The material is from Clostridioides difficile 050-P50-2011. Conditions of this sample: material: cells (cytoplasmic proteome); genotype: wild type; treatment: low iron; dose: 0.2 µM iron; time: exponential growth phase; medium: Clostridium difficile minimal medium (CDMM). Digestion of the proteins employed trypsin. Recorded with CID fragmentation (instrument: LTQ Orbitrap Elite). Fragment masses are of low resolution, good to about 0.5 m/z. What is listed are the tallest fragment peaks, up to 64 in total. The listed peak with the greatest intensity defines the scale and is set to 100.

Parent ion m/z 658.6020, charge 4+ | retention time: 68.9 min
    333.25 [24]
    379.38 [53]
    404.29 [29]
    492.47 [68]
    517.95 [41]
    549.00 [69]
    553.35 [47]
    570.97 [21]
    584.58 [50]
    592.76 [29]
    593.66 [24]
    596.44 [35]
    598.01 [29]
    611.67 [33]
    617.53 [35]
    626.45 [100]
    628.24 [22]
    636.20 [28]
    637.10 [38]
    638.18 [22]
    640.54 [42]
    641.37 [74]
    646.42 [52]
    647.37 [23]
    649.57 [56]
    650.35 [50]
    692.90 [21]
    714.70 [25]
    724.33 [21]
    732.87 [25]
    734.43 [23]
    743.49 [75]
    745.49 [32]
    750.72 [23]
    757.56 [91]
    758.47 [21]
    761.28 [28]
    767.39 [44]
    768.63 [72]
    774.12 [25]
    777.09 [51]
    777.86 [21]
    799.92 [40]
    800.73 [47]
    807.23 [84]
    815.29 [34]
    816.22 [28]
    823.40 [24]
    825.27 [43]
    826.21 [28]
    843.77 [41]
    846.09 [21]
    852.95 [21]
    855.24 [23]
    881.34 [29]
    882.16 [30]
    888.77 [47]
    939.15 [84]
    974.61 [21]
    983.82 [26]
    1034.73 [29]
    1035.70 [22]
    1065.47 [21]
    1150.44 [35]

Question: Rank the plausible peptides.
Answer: FKESPAPIILATDTLSSDQNVAVSK
Confidence in the match: confident

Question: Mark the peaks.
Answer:
- y3, 333.25
- b7^2+, 379.38
- y4, 404.29
- b9^2+ or b4, 492.47
- y10^2+, 517.95
- b10^2+, 549.00
- b11^2+, 584.58
- y6, 617.53
- y14^2+, 732.87
- y7, 745.49
- b7, 757.56
- b7 M+1, 758.47
- y15^2+, 768.63
- b15^2+, 799.92
- y16^2+, 825.27
- y17^2+, 881.34
- y10, 1034.73
- y10 M+1, 1035.70
- b20^2+, 1065.47
- b22^2+, 1150.44

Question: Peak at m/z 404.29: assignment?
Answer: That peak, m/z 404.29, is y4: the last 4 residues (AVSK), charge 1+.

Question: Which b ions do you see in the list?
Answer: b7, b10, b11, b15, b20 and b22.

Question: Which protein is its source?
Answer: Precursor of the S-layer proteins (slpA, Q183M8), residues 664 to 688.

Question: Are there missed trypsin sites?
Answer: 1, after K2.